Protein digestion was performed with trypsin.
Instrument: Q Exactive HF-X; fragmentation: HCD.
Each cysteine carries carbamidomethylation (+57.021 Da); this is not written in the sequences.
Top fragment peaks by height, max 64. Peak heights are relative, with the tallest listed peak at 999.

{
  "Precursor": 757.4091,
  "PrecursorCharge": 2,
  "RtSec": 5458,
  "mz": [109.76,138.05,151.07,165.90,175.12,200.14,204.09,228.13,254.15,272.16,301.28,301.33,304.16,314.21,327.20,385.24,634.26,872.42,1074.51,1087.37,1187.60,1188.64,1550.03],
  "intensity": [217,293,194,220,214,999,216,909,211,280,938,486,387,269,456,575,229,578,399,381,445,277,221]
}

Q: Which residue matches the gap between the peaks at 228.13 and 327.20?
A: gap=99.07; residue=valine (V); residue mass=99.07

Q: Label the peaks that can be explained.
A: 175.12 -> y1, 200.14 -> a2, 228.13 -> b2, 304.16 -> y2, 314.21 -> internal-VLT, 327.20 -> b3, 872.42 -> y7, 1074.51 -> y9, 1187.60 -> y10

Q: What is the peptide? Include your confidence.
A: NIVLTTPWIGDER
Chance of being right: 99%

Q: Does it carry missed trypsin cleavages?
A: It has none.

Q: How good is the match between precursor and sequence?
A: Expected m/z 757.4041; deviation +6.6 ppm.

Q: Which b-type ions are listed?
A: b2 and b3.

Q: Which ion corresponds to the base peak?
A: For m/z 200.14, the assignment is a2: the first 2 residues (NI), charge 1+, minus CO.